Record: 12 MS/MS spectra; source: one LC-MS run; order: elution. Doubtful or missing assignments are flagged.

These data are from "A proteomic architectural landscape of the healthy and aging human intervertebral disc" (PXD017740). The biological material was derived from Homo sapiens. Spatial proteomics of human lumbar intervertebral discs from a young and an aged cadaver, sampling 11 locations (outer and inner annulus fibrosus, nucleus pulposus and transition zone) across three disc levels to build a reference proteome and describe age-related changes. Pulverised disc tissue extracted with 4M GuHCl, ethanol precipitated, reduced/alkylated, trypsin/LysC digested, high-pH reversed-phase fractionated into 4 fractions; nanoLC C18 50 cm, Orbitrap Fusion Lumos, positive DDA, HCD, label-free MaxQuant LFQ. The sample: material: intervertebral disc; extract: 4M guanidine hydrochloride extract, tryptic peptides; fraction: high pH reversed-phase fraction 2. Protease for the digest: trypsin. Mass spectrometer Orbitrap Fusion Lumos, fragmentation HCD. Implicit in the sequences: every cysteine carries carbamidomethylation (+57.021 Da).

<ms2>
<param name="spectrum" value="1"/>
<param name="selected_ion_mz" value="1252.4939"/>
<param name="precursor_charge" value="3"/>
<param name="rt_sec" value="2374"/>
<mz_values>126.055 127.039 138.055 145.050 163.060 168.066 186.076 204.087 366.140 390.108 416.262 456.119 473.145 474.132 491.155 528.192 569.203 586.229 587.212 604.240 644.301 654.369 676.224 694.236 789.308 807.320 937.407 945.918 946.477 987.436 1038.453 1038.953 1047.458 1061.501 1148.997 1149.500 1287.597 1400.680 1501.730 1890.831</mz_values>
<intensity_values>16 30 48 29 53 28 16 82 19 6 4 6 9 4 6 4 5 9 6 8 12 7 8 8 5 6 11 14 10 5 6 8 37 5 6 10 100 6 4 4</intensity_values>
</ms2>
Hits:
  CN[Glycan:HexNAc2Hex9]DTIPEDYETHQLR: 0.90
Mods: an N-glycan of composition HexNAc2Hex9 on N2
Formula: C148H235N25O85S
Precursor error: +1.1 ppm
Annotation:
138.06 ox HexNAc fragment
168.07 ox HexNAc-2H2O
186.08 ox HexNAc-H2O
204.09 ox HexNAc
366.14 ox HexHexNAc
390.11 b3
416.26 y3
473.15 b4-H2O
474.13 b4-NH3
491.16 b4
528.19 ox Hex2HexNAc
586.23 b5-H2O
587.21 b5-NH3
604.24 b5
644.30 y10++
654.37 y5
945.92 Y0++
946.48 y7
1047.46 Y1++
1061.50 y8
1149.00 Y2++
1149.50 Y2++ M+1
1287.60 y10
1400.68 y11
1501.73 y12
1890.83 Y0

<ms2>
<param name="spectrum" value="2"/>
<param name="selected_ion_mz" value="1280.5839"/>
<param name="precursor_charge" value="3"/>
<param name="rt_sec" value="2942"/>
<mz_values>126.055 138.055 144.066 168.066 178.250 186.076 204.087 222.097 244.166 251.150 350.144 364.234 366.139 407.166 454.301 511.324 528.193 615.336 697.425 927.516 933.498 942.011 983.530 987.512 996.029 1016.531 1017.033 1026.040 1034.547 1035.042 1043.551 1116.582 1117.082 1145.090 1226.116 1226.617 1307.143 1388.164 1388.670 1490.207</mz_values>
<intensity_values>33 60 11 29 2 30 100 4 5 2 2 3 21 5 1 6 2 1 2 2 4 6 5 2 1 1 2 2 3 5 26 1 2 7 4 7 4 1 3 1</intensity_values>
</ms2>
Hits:
  LHINHNNLTESVGPLPK, glycosylated (about 1956 Da of glycan, composition uncertain), taking the precursor as the M+1 isotope peak: 0.90
Annotation:
138.06 ox HexNAc fragment
144.07 ox HexNAc fragment
168.07 ox HexNAc-2H2O
186.08 ox HexNAc-H2O
204.09 ox HexNAc
244.17 y2
251.15 b2
364.23 b3
366.14 ox HexHexNAc
454.30 y4
511.32 y5
528.19 ox Hex2HexNAc
615.34 b5
697.43 y7
927.52 y9
942.01 Y0++
1043.55 Y1++
1116.58 Y1+Fuc++
1117.08 Y1+Fuc++ M+1
1145.09 Y2++
1226.12 Y3++
1226.62 Y3++ M+1
1307.14 Y4++
1388.16 Y5++
1388.67 Y5++ M+1

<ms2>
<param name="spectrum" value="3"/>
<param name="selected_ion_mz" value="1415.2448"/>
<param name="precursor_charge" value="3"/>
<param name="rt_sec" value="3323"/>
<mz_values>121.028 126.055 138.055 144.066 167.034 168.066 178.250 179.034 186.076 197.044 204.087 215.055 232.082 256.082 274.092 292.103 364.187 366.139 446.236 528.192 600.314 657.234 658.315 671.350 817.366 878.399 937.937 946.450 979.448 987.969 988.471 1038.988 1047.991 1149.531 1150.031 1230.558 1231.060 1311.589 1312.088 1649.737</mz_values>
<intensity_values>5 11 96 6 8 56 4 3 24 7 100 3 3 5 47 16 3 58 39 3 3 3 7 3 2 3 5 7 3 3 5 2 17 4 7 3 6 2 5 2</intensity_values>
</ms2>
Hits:
  TVYVHANQTGYPDPSSR carrying about 2352 Da of N-glycan of unsettled composition: 0.90
Annotation:
138.06 ox HexNAc fragment
144.07 ox HexNAc fragment
168.07 ox HexNAc-2H2O
186.08 ox HexNAc-H2O
204.09 ox HexNAc
274.09 ox NeuAc-H2O
292.10 ox NeuAc
364.19 b3
366.14 ox HexHexNAc
446.24 y4
528.19 ox Hex2HexNAc
600.31 b5
657.23 ox HexHexNAcNeuAc
658.32 y6
671.35 b6
878.40 y8
946.45 Y0++
979.45 y9
1047.99 Y1++
1149.53 Y2++
1150.03 Y2++ M+1
1230.56 Y3++
1231.06 Y3++ M+1
1311.59 Y4++
1312.09 Y4++ M+1

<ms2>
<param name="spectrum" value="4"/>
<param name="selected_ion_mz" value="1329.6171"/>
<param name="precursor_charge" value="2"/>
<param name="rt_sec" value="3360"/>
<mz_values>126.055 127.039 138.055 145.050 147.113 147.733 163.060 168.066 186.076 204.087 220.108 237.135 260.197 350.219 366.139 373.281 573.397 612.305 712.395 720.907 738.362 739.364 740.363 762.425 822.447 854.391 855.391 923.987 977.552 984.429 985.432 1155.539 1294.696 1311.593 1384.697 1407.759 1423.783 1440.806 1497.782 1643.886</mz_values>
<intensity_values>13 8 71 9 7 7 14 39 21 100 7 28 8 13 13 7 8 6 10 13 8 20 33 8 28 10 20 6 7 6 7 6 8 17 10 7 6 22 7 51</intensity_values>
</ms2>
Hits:
  VHIN[Glycan:HexNAc2Hex5]TTSDSILLK selected as M+1: 0.90
Mods: an N-glycan of composition HexNAc2Hex5 on N4
Formula: C109H185N19O56
Annotation:
138.06 ox HexNAc fragment
147.11 y1
168.07 ox HexNAc-2H2O
186.08 ox HexNAc-H2O
204.09 ox HexNAc
237.14 b2
260.20 y2
350.22 b3
366.14 ox HexHexNAc
373.28 y3
573.40 y5
720.91 Y0++
822.45 Y1++
923.99 Y2++
977.55 y9
1294.70 b12
1440.81 Y0
1643.89 Y1

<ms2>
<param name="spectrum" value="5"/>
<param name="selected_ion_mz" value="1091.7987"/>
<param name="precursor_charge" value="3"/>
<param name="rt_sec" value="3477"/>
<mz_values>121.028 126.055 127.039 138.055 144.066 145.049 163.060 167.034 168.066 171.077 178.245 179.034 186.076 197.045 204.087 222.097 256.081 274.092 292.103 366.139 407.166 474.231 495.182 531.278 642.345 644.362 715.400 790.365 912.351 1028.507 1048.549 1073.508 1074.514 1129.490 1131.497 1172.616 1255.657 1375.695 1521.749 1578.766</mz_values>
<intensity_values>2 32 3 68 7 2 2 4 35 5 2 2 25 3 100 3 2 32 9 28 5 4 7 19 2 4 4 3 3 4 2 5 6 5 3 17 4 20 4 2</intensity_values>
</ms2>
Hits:
  N[Glycan:HexNAc5Hex4Fuc1NeuAc1]ETLALPAESK: 0.90
Mods: an N-glycan of composition HexNAc5Hex4Fuc1NeuAc1 on N1
Formula: C131H217N19O76
Precursor error: +1.3 ppm
Annotation:
138.06 ox HexNAc fragment
144.07 ox HexNAc fragment
168.07 ox HexNAc-2H2O
186.08 ox HexNAc-H2O
204.09 ox HexNAc
274.09 ox NeuAc-H2O
292.10 ox NeuAc
366.14 ox HexHexNAc
531.28 y5
642.35 b6
644.36 y6
715.40 y7
1172.62 Y0
1375.70 Y1
1521.75 Y1+Fuc
1578.77 Y2

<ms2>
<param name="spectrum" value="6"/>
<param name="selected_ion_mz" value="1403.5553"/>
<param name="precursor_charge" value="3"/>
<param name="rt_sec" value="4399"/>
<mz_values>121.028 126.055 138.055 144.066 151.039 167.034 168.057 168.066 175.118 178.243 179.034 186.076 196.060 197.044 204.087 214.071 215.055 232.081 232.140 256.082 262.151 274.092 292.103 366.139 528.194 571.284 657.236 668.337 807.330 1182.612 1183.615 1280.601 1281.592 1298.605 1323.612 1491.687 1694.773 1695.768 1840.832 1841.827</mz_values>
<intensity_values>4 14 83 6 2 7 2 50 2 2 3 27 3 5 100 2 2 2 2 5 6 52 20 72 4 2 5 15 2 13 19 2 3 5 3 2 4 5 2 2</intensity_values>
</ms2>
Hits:
  FEN[Glycan:HexNAc5Hex6Fuc1NeuAc2]QTGFPPPDSR selected as M+1: 0.90
Mods: an N-glycan of composition HexNAc5Hex6Fuc1NeuAc2 on N3
Formula: C170H263N25O97
Annotation:
138.06 ox HexNAc fragment
144.07 ox HexNAc fragment
168.07 ox HexNAc-2H2O
175.12 y1
186.08 ox HexNAc-H2O
204.09 ox HexNAc
262.15 y2
274.09 ox NeuAc-H2O
292.10 ox NeuAc
366.14 ox HexHexNAc
528.19 ox Hex2HexNAc
571.28 y5
657.24 ox HexHexNAcNeuAc
668.34 y6
807.33 b7-NH3
1491.69 Y0
1694.77 Y1
1695.77 Y1 M+1
1840.83 Y1+Fuc
1841.83 Y1+Fuc M+1

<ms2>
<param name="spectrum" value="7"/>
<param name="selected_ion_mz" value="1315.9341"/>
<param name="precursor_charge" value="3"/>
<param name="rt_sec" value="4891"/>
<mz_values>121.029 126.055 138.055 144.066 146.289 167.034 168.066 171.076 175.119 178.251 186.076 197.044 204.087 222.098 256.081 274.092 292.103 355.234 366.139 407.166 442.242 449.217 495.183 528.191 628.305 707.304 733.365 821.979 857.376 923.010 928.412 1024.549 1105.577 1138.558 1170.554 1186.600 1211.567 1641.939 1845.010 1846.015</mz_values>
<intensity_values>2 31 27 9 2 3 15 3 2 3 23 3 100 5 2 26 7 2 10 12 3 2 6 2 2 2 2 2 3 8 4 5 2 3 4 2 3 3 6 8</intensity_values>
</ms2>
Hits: none found

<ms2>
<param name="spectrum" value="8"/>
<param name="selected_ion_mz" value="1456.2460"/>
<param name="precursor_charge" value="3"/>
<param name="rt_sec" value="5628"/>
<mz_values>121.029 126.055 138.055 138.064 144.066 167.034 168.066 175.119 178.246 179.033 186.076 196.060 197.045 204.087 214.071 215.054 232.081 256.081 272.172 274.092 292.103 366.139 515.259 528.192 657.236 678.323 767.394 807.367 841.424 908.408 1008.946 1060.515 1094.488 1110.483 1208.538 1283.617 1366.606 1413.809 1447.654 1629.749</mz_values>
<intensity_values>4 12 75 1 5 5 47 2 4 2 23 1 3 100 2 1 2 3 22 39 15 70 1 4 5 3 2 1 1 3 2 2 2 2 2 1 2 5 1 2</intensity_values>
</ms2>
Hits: no peptide assigned

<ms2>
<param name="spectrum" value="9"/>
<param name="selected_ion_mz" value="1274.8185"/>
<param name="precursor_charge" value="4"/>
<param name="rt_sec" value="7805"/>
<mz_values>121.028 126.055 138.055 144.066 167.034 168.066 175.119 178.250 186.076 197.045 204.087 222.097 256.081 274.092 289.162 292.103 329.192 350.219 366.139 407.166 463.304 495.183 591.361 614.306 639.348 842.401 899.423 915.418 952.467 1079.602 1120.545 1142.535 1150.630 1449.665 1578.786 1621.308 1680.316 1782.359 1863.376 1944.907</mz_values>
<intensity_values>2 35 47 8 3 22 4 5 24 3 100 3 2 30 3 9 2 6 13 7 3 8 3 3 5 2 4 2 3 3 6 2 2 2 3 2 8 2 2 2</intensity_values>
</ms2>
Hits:
  VIHLQFNNIASITDDTFCKAN[Glycan:HexNAc5Hex3Fuc1NeuAc1]DTSYIR selected as M+1: 0.90
Mods: an N-glycan of composition HexNAc5Hex3Fuc1NeuAc1 on N21
Formula: C213H336N44O97S
Annotation:
138.06 ox HexNAc fragment
144.07 ox HexNAc fragment
168.07 ox HexNAc-2H2O
175.12 y1
186.08 ox HexNAc-H2O
204.09 ox HexNAc
274.09 ox NeuAc-H2O
292.10 ox NeuAc
350.22 b3
366.14 ox HexHexNAc
463.30 b4
591.36 b5
639.35 y5
1079.60 b9
1120.55 Y1+++
1150.63 b10
1578.79 Y0++
1680.32 Y1++

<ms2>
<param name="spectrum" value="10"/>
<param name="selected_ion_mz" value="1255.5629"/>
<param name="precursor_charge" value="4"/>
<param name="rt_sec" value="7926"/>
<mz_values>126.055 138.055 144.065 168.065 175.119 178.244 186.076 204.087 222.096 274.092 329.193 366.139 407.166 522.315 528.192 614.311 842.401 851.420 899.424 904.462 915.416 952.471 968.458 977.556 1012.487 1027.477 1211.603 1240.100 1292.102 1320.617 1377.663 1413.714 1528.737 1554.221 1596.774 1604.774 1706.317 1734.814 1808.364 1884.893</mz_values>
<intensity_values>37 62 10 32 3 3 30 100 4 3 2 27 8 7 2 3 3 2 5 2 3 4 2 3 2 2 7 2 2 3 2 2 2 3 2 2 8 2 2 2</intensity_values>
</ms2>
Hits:
  INGTQICPNDLVAFHDFSSDLENVPHLR, glycosylated (about 1810 Da of glycan, composition uncertain), taking the precursor as the M+1 isotope peak: 0.90
Annotation:
138.06 ox HexNAc fragment
144.07 ox HexNAc fragment
168.07 ox HexNAc-2H2O
175.12 y1
186.08 ox HexNAc-H2O
204.09 ox HexNAc
366.14 ox HexHexNAc
522.32 y4
528.19 ox Hex2HexNAc
977.56 y8
1211.60 y21++
1413.71 y12
1528.74 y13
1604.77 Y0++
1706.32 Y1++

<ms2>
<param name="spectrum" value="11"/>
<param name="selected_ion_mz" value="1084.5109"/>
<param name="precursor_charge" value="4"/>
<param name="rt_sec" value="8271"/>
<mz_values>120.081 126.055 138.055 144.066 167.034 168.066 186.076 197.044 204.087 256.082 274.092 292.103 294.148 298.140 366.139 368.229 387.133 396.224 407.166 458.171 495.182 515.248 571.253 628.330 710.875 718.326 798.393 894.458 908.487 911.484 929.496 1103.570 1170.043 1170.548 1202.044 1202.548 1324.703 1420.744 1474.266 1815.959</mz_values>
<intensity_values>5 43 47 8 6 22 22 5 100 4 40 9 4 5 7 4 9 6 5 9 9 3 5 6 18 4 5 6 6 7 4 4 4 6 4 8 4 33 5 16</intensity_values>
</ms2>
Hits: no confident match

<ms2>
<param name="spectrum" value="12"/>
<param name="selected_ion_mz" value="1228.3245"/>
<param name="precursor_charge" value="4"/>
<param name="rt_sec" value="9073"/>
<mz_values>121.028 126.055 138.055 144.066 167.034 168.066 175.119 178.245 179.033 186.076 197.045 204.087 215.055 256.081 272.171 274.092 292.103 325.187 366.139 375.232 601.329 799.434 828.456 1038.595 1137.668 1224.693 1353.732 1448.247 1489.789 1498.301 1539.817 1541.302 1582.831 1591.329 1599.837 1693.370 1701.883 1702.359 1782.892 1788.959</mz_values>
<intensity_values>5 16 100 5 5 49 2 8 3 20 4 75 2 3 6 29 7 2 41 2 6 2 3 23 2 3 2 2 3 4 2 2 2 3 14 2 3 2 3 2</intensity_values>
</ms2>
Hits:
  LNN[Glycan:HexNAc4Hex5NeuAc1]LTFLYLDHNALESVPLNLPESLR selected as M+1: 0.90
Mods: an N-glycan of composition HexNAc4Hex5NeuAc1 on N3
Formula: C209H334N40O94
Annotation:
138.06 ox HexNAc fragment
144.07 ox HexNAc fragment
168.07 ox HexNAc-2H2O
175.12 y1
186.08 ox HexNAc-H2O
204.09 ox HexNAc
274.09 ox NeuAc-H2O
292.10 ox NeuAc
325.19 int(PLN)
366.14 ox HexHexNAc
375.23 y3
601.33 y5
799.43 b7-NH3
828.46 y7
1038.60 y9
1137.67 y10
1224.69 y11
1353.73 y12
1498.30 Y0++
1599.84 Y1++
1788.96 y16